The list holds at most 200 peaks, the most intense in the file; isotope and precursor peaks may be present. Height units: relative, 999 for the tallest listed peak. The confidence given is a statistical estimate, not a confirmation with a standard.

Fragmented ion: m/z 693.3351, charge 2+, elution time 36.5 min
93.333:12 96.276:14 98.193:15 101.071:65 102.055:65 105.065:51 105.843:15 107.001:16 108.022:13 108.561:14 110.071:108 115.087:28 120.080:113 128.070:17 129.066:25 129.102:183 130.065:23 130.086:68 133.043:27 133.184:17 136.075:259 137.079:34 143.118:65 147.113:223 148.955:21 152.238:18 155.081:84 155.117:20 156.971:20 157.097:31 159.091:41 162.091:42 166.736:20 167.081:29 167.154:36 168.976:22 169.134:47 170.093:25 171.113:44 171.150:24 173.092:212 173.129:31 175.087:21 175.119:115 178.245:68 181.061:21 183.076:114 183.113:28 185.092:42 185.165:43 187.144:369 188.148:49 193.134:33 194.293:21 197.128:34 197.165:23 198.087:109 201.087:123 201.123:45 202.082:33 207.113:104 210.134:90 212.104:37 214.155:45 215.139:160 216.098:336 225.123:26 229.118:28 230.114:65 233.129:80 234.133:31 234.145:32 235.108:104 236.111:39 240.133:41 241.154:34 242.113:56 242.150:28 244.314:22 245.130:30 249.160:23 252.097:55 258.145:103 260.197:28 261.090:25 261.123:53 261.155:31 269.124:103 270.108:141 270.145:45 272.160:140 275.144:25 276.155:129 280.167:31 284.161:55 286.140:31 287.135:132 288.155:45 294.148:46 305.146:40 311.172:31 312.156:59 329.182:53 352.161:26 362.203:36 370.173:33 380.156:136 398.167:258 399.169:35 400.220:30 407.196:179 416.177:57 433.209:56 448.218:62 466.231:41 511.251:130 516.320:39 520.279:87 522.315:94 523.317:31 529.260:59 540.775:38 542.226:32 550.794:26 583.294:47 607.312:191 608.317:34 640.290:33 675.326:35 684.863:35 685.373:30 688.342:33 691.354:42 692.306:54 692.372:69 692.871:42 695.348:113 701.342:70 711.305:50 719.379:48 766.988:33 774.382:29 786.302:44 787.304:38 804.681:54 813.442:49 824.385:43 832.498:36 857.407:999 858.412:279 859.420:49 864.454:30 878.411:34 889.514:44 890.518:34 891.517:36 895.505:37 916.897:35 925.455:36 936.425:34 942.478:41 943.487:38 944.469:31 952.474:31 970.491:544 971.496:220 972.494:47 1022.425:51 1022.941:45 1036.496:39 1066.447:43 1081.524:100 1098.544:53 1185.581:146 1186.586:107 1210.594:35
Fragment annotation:
ion	m/z
y1	147.113
y2	276.155
y3	407.196
y4	520.279
y5	607.312
y7	857.407
y8	970.491
y9	1098.544
y10	1185.581
b2	201.087
b4	416.177
b5	529.260
y1-H2O	129.102
y1-NH3	130.086
y2-H2O	258.145
y8-H2O	952.474
y9-NH3	1081.524
y9-H2O++	540.775
b2-H2O	183.076
b3-H2O	270.108
b4-H2O	398.167
b5-H2O	511.251
a1	102.055
a2	173.092
int(SL-CO)	173.129
int(SL-H2O)	183.113
int(SQ-H2O)	198.087
int(SL)	201.123
int(QL-CO)	214.155
int(SQ)	216.098
int(QL)	242.150
int(LM)	245.130
int(ME)	261.090
int(ASQ-H2O)	269.124
int(SSL-H2O)	270.145
int(ASQ)	287.135
int(SSL)	288.155
int(SQL-H2O)	311.172
int(SQL)	329.182
int(ASQL)	400.220
Imm-Q	101.071
Imm-Y	136.075
Imm-Y isotope	137.079
b4-H2O isotope	399.169
y5 isotope	608.317
y7 isotope	858.412
y7 2nd isotope	859.420
y8 isotope	971.496
y8 2nd isotope	972.494
y10 isotope	1186.586
Peptide: EASQLYSSLMEK, probability 99%
Mods: none | Elemental formula: C59H96N14O22S | Error: +0.9 ppm | Matched intensity: 53% | Backbone bonds with an ion: 9 of 11 | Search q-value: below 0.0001 | Precursor neutral mass: 1384.656 Da | Order taken from the database: E1-A2, Y6-S7

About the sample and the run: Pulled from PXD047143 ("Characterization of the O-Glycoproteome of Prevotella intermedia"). The analysed material came from Prevotella intermedia ATCC 25611 = DSM 20706. The sample: strain: ATCC 25611. Protein digestion was performed with trypsin. Mass spectrometer used: Orbitrap Fusion Lumos.